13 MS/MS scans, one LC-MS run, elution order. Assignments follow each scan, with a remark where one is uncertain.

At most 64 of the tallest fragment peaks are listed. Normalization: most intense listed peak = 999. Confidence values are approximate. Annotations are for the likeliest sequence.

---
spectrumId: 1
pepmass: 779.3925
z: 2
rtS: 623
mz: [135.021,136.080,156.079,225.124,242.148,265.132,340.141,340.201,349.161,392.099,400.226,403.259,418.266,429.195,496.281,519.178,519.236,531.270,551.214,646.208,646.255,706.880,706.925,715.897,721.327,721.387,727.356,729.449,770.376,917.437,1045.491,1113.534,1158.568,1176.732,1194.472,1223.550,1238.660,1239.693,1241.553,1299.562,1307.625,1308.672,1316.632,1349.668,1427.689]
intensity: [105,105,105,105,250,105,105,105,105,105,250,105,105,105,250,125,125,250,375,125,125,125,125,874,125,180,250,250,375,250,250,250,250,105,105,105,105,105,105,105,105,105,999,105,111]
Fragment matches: [(225.124, "b2-NH3"), (242.148, "b2"), (400.226, "b4"), (496.281, "b5-NH3"), (531.270, "y5"), (770.376, "precursor-H2O^2+"), (1045.491, "y9"), (1158.568, "y10"), (1316.632, "y12"), (1427.689, "y13-NH3")]
Putative peptide: LQSALEQQEEGPTK [0.90]
Mods: none
Precursor error: +1.4 ppm
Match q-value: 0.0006

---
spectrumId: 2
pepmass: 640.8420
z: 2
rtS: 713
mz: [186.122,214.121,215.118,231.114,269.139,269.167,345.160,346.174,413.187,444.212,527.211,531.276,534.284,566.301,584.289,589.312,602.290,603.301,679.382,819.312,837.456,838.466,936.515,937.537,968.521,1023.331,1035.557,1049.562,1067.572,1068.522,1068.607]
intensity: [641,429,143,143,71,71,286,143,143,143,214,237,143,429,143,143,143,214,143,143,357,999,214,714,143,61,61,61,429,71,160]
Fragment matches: [(186.122, "a2"), (214.121, "b2"), (231.114, "internal VM"), (345.160, "b3"), (534.284, "y10^2+"), (566.301, "y5"), (584.289, "b6-H2O"), (602.290, "b6"), (679.382, "y6"), (837.456, "y8"), (936.515, "y9"), (1049.562, "y10-H2O"), (1067.572, "y10")]
Putative peptide: NVMVSAIPHNAK [0.80] / NVMVSALPHNAK [0.10]

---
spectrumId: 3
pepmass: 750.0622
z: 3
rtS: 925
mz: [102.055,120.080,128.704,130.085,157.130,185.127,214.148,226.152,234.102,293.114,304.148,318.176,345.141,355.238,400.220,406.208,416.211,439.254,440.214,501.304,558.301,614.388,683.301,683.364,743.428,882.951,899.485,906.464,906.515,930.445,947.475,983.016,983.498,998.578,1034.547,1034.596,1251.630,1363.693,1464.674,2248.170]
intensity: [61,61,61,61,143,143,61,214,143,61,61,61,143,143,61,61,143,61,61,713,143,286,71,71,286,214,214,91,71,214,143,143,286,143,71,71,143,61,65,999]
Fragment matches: [(102.055, "immonium E"), (130.085, "y1-NH3"), (185.127, "b2"), (345.141, "internal SEQ"), (355.238, "b4"), (416.211, "internal KEAS"), (501.304, "y4"), (614.388, "y5"), (743.428, "y6"), (882.951, "y15^2+"), (899.485, "b9"), (947.475, "y16^2+"), (1034.547, "y8"), (2248.170, "precursor")]
Putative peptide: ALVAEKEASVSEQYELPKEK [0.90]
Mods: none
Precursor error: +0.6 ppm
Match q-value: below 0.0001

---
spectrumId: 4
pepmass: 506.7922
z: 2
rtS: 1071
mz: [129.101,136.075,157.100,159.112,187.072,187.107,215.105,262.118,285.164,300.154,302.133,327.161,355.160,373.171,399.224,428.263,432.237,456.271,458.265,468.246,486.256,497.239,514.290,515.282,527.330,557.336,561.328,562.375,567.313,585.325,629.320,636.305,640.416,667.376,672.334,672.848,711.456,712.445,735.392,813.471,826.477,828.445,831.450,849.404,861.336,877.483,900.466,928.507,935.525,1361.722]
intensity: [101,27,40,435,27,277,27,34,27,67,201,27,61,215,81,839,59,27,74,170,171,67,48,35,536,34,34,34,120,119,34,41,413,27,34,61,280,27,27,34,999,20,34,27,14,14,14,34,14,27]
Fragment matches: [(159.112, "a2"), (187.072, "internal DA"), (187.107, "b2"), (300.154, "internal DAL"), (302.133, "b3"), (355.160, "b4-H2O"), (373.171, "b4"), (399.224, "internal VDAL"), (428.263, "y4"), (468.246, "b5-H2O"), (486.256, "b5"), (527.330, "y5"), (567.313, "b6-H2O"), (585.325, "b6"), (640.416, "y6"), (711.456, "y7"), (826.477, "y8")]
Putative peptide: SVDALVPVGR [0.99]
Mods: none
Precursor error: -1.4 ppm
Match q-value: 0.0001

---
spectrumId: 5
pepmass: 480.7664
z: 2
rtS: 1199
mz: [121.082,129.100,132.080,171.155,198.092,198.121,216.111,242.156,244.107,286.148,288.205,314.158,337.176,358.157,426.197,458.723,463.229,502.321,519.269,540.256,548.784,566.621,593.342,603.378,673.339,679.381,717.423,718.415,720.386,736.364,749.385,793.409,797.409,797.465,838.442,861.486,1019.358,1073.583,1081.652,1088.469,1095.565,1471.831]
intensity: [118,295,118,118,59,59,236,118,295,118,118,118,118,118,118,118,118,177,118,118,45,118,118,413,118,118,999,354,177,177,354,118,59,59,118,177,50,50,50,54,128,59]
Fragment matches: [(216.111, "a2"), (244.107, "b2"), (288.205, "y2"), (358.157, "b3"), (603.378, "y5"), (673.339, "b6"), (717.423, "y6")]
Putative peptide: GWNTTILR [0.80]

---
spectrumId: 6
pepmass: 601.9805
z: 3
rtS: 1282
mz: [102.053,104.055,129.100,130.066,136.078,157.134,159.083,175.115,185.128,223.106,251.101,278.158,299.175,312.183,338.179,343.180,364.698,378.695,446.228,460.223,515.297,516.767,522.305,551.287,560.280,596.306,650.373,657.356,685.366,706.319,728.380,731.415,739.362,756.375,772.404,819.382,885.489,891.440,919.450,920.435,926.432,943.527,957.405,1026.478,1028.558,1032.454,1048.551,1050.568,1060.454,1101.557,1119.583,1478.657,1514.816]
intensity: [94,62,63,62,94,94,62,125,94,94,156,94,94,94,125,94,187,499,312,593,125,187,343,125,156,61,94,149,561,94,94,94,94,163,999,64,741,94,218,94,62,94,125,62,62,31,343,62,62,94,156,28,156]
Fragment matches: [(136.078, "immonium Y"), (157.134, "internal AL-CO"), (185.128, "internal AL"), (223.106, "internal SY-CO"), (251.101, "internal SY"), (338.179, "y2"), (343.180, "b5^2+"), (378.695, "b6^2+"), (460.223, "b7^2+"), (516.767, "b8^2+"), (522.305, "y4"), (551.287, "b9-H2O^2+"), (560.280, "b9^2+"), (596.306, "precursor-NH3^3+"), (685.366, "y5"), (728.380, "a6"), (739.362, "b6-NH3"), (756.375, "b6"), (772.404, "y6"), (885.489, "y7"), (919.450, "b7"), (1048.551, "y8"), (1101.557, "b9-H2O"), (1119.583, "y9")]
Putative peptide: LDRYHAYISYALYR [0.90]
Mods: none
Precursor error: +5.1 ppm
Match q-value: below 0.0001

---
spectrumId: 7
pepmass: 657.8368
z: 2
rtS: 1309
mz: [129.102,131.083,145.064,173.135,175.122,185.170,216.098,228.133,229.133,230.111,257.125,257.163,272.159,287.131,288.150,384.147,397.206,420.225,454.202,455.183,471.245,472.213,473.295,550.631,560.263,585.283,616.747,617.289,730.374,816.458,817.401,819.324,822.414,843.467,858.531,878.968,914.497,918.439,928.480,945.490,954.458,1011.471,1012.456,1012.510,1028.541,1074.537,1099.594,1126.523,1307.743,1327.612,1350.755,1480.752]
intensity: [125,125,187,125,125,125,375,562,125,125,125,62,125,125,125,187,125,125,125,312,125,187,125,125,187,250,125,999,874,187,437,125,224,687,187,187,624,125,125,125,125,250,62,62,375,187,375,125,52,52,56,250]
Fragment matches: [(129.102, "y1-H2O"), (216.098, "b3"), (257.125, "internal AAN"), (287.131, "b4"), (384.147, "b5-NH3"), (397.206, "y3"), (454.202, "b6-H2O"), (455.183, "b6-NH3"), (472.213, "b6"), (560.263, "y4"), (617.289, "y5"), (730.374, "y6"), (843.467, "y7"), (914.497, "y8"), (1028.541, "y9"), (1099.594, "y10")]
Putative peptide: SGAANAILGYYSK [0.99]
Mods: none
Precursor error: -1.9 ppm
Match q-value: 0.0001

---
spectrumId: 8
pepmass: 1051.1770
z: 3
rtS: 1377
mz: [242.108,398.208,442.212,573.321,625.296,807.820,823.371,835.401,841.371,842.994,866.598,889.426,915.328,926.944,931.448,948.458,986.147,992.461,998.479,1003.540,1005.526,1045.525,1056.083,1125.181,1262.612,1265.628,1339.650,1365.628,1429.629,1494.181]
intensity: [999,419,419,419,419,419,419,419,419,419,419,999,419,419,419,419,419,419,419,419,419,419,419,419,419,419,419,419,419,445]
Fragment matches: [(242.108, "b3-H2O"), (841.371, "y7"), (889.426, "b9"), (926.944, "b17^2+"), (992.461, "b18^2+"), (998.479, "y26^3+"), (1262.612, "b12"), (1494.181, "b27-H2O^2+")]
Putative peptide: TGTTVGEKDYPILPNHEMIITTDDEYAK [0.60]

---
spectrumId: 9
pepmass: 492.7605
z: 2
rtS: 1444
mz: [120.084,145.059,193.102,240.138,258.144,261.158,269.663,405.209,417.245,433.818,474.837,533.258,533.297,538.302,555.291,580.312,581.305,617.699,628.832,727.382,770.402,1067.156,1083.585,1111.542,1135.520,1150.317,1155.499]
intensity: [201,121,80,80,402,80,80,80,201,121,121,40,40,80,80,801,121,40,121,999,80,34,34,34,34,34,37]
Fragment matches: [(145.059, "b2"), (240.138, "b3-H2O"), (258.144, "b3"), (261.158, "internal LF"), (405.209, "b4"), (417.245, "y3"), (580.312, "y4"), (727.382, "y5")]
Putative peptide: SGLFYELR [0.99]
Mods: none
Precursor error: -1.2 ppm
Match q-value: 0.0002

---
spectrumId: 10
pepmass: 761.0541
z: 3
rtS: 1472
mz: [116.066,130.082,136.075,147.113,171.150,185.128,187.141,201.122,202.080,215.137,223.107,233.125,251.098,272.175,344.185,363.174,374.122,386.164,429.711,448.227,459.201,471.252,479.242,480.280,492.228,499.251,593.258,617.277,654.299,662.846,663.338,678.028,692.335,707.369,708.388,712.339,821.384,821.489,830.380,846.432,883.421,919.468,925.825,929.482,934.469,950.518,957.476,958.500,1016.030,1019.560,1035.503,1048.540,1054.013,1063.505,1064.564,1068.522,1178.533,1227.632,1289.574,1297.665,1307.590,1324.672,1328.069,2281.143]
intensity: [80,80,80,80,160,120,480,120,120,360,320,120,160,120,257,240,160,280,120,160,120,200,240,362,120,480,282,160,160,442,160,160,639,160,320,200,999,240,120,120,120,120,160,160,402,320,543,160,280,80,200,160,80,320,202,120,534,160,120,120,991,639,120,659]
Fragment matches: [(136.075, "immonium Y"), (147.113, "y1"), (223.107, "a2"), (251.098, "b2"), (429.711, "b7^2+"), (479.242, "b8^2+"), (480.280, "y4"), (662.846, "y11^2+"), (708.388, "y6"), (712.339, "b6-H2O"), (821.489, "y7"), (929.482, "a8"), (950.518, "y8"), (957.476, "b8"), (1016.030, "y17^2+"), (1064.564, "y9"), (1227.632, "y10"), (1324.672, "y11"), (2281.143, "precursor")]
Putative peptide: SYVDKHQVPYNELLDLGYK [0.99]
Mods: none
Precursor error: -1.0 ppm
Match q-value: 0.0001

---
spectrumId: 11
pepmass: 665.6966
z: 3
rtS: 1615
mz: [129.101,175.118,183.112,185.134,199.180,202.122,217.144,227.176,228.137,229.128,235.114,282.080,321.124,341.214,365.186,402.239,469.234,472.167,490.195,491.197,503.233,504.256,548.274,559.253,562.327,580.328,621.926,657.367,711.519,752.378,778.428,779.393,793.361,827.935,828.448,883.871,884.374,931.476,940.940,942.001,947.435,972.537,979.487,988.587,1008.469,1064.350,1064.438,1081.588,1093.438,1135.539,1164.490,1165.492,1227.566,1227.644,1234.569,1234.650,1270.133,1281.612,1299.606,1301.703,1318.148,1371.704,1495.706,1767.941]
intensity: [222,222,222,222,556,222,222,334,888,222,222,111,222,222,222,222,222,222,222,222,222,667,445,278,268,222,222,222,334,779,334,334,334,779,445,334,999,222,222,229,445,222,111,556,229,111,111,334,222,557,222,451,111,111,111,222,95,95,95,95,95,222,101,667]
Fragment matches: [(175.118, "y1"), (228.137, "b2"), (341.214, "b3"), (504.256, "y10^2+"), (548.274, "y5"), (752.378, "y7"), (827.935, "y17^2+"), (988.587, "b10"), (1135.539, "y12"), (1767.941, "y18")]
Putative peptide: LNIGIIHVGAPSAGFNSATR [0.90]
Mods: none
Precursor error: -0.9 ppm
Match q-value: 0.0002

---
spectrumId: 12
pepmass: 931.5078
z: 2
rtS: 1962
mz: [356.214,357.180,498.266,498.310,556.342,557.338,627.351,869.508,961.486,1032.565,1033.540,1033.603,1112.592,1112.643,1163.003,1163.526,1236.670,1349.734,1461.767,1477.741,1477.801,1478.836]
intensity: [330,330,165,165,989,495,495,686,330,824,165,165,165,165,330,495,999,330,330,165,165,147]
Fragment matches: [(556.342, "y6"), (869.508, "y9"), (1032.565, "y10"), (1236.670, "y12"), (1349.734, "y13"), (1477.801, "y14")]
Putative peptide: GVVEQLGFYAEIPVGGVK [0.90]
Mods: none
Precursor error: +1.3 ppm
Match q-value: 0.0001

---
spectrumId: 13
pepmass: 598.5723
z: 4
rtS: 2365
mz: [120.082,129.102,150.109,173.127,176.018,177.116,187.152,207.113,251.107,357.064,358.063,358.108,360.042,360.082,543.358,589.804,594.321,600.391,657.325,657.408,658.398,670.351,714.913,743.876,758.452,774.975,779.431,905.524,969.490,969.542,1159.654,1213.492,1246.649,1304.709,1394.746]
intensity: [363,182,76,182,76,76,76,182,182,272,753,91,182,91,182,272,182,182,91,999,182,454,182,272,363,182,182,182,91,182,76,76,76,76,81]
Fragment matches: [(120.082, "immonium F"), (543.358, "y5"), (594.321, "precursor-NH3^4+"), (600.391, "y6"), (657.408, "y7"), (670.351, "b12^2+"), (743.876, "b13^2+"), (758.452, "y8"), (905.524, "y9")]
Putative peptide: RREDAWNAVIAGFFTGGALALR [0.90]
Mods: none
Precursor error: -0.3 ppm
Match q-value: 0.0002

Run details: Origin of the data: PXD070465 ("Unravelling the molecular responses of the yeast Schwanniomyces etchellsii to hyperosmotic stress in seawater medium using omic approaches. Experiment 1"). Schwanniomyces etchellsii was grown in freshwater-based (YPD) or seawater-based (SW-YPD) medium and sampled at different growth stages. Proteomes were compared to find molecular features behind its halotolerance. Experimental condition: organism: Schwanniomyces etchellsii; strain: CECT 11406; material: yeast cells. Enzymatic digestion was performed using trypsin. MS instrument: TripleTOF 6600+.